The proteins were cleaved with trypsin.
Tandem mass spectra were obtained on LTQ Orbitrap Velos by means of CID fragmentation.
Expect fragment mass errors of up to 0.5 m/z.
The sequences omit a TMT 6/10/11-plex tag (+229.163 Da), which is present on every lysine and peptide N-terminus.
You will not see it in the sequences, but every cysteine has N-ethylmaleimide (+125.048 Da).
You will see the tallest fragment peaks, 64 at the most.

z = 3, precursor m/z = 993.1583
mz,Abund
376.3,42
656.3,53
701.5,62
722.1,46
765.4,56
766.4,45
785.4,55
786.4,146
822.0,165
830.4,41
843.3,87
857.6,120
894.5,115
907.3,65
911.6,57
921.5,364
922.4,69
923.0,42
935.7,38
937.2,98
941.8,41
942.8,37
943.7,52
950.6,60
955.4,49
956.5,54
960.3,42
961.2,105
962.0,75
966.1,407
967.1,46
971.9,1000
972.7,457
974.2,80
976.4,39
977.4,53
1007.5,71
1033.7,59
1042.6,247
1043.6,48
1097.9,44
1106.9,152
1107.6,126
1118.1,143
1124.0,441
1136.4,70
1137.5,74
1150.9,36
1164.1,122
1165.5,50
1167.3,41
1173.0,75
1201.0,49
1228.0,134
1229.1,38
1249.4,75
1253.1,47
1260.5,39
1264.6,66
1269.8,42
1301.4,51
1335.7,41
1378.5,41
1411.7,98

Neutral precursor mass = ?
First m/z − 1.00728, then × 3: 2976.453 Da.

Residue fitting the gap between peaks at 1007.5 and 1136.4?
They sit 128.9 apart, and that matches glutamate (E) (residue mass 129.0).

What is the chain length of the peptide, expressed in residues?
A total of 21 residues.

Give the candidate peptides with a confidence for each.
- CRPSLPSESMEAAQELENQM[+15.9949]K 0.99

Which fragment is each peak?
{"y1": 376.3, "y4": 765.4, "y5": 894.5, "y6": 1007.5, "y7": 1136.4, "y8": 1264.6, "y9": 1335.7, "y20 2+": 1260.5, "b5": 911.6, "b10 2+": 722.1, "b11 2+": 786.4, "b12 2+": 822.0, "b13 2+": 857.6, "b14 2+": 921.5, "b16 2+": 1042.6, "b17 2+": 1106.9, "b18 2+": 1164.1, "b19 2+": 1228.0}

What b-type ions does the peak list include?
b5, b10, b11, b12, b13, b14, b16, b17, b18 and b19.

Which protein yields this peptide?
Transmembrane protein 120A (Tmem120a, Q8C1E7), residues 68 to 88.

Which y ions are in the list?
y1, y4, y5, y6, y7, y8, y9 and y20.